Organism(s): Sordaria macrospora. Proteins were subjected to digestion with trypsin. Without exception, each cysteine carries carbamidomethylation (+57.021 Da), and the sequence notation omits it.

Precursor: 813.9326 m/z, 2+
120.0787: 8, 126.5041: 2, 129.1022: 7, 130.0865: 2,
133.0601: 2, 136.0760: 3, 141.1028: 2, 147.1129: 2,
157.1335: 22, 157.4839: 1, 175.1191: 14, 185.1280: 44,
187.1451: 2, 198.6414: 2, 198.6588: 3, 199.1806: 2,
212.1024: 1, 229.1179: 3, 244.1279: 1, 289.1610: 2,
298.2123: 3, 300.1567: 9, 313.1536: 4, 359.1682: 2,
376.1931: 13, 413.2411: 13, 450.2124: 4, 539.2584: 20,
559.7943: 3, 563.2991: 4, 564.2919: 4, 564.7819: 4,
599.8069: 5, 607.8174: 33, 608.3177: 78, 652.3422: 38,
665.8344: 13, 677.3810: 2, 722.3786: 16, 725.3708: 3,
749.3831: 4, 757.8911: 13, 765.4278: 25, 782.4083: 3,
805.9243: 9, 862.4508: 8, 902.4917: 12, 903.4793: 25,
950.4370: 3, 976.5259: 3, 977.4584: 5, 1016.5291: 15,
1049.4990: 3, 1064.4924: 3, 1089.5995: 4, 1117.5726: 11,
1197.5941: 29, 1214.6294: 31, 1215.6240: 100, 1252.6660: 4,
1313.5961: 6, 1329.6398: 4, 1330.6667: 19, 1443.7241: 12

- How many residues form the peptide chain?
  The peptide has 14 residues.

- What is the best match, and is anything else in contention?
  IALDPTNHILYSNR
How sure: very strong, 99%

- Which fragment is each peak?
  imm. Y = 136.08, a2 = 157.13, y1 = 175.12, b2 = 185.13, internal LD = 229.12, y2 = 289.16, b3 = 298.21, internal ALD = 300.16, internal PTN = 313.15, y3-NH3 = 359.17, y3 = 376.19, b4 = 413.24, internal PTNH = 450.21, y4 = 539.26, y10(2+) = 607.82, y5 = 652.34, b7 = 725.37, y6 = 765.43, b8 = 862.45, y7 = 902.49, y8 = 1016.53, y9 = 1117.57, y10-NH3 = 1197.59, y10 = 1214.63, y11 = 1329.64

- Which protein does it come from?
  STI1 domain-containing protein (SMACR_01394, A0A8S8ZUE7), residues 31 to 44.

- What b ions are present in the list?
  b2, b3, b4, b7 and b8.